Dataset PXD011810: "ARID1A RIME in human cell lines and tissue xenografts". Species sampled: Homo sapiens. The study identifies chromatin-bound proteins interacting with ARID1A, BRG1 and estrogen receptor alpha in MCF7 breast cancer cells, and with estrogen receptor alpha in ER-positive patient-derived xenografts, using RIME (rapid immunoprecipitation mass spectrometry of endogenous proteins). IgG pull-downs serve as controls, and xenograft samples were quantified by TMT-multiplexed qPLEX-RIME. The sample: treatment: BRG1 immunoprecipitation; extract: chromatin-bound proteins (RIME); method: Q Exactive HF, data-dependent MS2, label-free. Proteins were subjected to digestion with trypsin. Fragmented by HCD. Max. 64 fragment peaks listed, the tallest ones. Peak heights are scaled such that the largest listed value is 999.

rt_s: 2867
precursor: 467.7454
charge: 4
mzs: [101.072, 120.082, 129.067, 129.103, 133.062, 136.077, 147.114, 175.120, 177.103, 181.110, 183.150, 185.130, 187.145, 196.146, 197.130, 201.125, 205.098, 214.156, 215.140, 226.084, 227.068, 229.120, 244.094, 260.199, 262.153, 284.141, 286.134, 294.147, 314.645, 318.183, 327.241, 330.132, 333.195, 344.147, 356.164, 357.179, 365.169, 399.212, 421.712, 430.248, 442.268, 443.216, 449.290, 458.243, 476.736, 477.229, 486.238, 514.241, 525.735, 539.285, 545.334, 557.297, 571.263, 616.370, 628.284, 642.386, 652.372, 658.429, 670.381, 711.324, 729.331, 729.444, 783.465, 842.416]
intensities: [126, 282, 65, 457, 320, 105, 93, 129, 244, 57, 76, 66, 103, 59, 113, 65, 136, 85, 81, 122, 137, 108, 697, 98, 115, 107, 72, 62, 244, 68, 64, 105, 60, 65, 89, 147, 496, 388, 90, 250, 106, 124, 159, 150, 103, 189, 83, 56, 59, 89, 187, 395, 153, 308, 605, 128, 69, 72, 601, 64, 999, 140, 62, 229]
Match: KVVDDLLDQITGGDHSR
Conf.: 0.99
Close rivals: -
Modified residues: none | Molecular formula: C78H130N24O29 | Calculated monoisotopic mass: 1866.9436 Da | Intensity explained: 64% | Backbone bonds with an ion: 13 of 16 | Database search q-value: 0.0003 | Protein match: Bromodomain-containing protein 9 (BRD9, Q9H8M2) | Position in protein: 438-454 | Taxon: Homo sapiens | Observed mass: 1866.952 Da | Residues the ladder does not order: K1-V3, D8-Q9
Ions assigned: y1 175.120; y2 262.153; y3 399.212; y4 514.241; y5 571.263; y5 2+ 286.134; y6 628.284; y6 2+ 314.645; y7 729.331; y7 2+ 365.169; y8 842.416; y8 2+ 421.712; b3 327.241; b4 442.268; b5 557.297; b6 670.381; b7 783.465; y7-H2O 711.324; y7-H2O 2+ 356.164; y9-H2O 2+ 476.736; y9-NH3 2+ 477.229; b5-H2O 539.285; b6-H2O 652.372; a6 642.386; int. IT-CO 187.145; int. IT-H2O 197.130; int. DL-CO 201.125; int. IT 215.140; int. DL 229.120; int. DQ 244.094; int. VDD 330.132; int. DDL 344.147; int. LDQ 357.179; int. VDDL 443.216; Imm-Q 101.072